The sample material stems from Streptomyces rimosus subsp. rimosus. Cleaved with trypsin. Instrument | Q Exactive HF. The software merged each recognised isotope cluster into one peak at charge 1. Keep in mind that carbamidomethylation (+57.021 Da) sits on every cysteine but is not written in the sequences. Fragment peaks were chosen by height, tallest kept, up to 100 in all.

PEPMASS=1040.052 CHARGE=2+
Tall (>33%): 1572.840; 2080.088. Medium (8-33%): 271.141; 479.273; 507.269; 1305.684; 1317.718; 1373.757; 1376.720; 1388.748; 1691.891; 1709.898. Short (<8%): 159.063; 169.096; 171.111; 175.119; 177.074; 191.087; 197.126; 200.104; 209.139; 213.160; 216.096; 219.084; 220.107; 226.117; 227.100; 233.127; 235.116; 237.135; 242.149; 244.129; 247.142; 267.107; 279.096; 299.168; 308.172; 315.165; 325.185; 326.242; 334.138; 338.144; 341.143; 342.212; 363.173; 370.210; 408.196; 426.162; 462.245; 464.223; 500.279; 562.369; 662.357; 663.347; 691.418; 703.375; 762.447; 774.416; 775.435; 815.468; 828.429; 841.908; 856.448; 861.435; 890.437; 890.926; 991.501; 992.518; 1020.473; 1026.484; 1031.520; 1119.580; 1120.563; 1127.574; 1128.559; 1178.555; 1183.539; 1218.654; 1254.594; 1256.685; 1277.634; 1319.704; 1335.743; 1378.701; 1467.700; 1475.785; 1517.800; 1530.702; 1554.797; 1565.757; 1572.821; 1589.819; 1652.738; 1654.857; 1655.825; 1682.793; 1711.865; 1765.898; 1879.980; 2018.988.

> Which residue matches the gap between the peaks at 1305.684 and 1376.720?
Gap 71.036: alanine (A), residue mass 71.037.

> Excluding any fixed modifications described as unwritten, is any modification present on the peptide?
None.

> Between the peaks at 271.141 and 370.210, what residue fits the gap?
The distance between the peaks is 99.069, which fits the residue mass of valine (V), 99.068.

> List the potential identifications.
{"AQAVHPVASVQSELSLWTR": 0.99}

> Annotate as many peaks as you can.
171.111 (internal AV) | 175.119 (y1) | 200.104 (b2) | 209.139 (internal VH-CO) | 216.096 (internal QS) | 237.135 (internal VH) | 271.141 (b3) | 308.172 (internal AVH) | 315.165 (internal SVQ) | 342.212 (a4) | 370.210 (b4) | 462.245 (y3) | 479.273 (a5) | 507.269 (b5) | 662.357 (y5) | 774.416 (b8) | 1119.580 (y9) | 1218.654 (y10) | 1305.684 (y11) | 1376.720 (y12) | 1475.785 (y13) | 1572.840 (y14) | 1691.891 (y15-H2O) | 1709.898 (y15) | 1879.980 (y17)